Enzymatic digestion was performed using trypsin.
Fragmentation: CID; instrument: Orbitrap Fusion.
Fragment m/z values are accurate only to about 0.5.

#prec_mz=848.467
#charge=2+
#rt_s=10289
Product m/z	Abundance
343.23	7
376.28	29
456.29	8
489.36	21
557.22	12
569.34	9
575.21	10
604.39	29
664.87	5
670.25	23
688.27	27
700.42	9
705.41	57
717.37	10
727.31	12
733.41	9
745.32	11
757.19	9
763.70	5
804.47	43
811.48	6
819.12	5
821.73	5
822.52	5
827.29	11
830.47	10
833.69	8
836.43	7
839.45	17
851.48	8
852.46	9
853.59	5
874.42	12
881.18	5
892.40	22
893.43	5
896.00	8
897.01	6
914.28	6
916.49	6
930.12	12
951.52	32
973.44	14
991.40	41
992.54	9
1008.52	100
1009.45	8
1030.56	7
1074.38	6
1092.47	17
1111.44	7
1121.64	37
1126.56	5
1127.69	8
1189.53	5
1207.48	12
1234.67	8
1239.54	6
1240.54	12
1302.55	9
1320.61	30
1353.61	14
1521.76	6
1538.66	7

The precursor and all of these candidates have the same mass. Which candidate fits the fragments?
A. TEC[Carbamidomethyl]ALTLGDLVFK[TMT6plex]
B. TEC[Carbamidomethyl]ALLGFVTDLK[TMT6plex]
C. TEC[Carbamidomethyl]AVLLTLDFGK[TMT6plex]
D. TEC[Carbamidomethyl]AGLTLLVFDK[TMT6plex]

Option: B; peptide: TEC[Carbamidomethyl]ALLGFVTDLK[TMT6plex]. Counting the matched b and y ions gives 7 for A, 18 for B, 4 for C and 4 for D.

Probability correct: 99%
Fragment assignments:
- y(1), 376.28
- y(2), 489.36
- b(5)-H2O, 557.22
- b(5), 575.21
- y(3), 604.39
- b(6)-H2O, 670.25
- b(6), 688.27
- y(4), 705.41
- a(7), 717.37
- b(7)-H2O, 727.31
- y(11)(2+), 733.41
- b(7), 745.32
- y(5), 804.47
- precursor-H2O(2+), 839.45
- b(8)-H2O, 874.42
- b(8), 892.40
- b(8) 13C, 893.43
- y(6), 951.52
- b(9)-H2O, 973.44
- b(9), 991.40
- b(9) 13C, 992.54
- y(7), 1008.52
- y(7) 13C, 1009.45
- b(10)-H2O, 1074.38
- b(10), 1092.47
- y(8), 1121.64
- b(11)-H2O, 1189.53
- b(11), 1207.48
- y(9), 1234.67
- b(12)-H2O, 1302.55
- b(12), 1320.61